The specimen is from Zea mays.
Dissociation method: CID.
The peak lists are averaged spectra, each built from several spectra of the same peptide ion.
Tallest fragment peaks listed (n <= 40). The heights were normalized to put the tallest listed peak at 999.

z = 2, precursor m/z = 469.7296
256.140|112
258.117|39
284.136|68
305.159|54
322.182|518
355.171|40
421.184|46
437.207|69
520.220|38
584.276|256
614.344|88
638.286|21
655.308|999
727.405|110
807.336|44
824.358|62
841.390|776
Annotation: 256.140 [a2], 258.117 [int. WA], 284.136 [b2], 305.159 [y2-NH3], 322.182 [y2], 355.171 [b3], 437.207 [y3], 584.276 [y4], 638.286 [y5-NH3], 655.308 [y5], 824.358 [y6-NH3], 841.390 [y6]
Plausible peptides:
- PWAFDFR - 0.99
Elemental formula: C47H59N11O10; Theoretical neutral mass: 937.4446 Da; Matched intensity: 90%; Backbone bonds with an ion: 5 of 6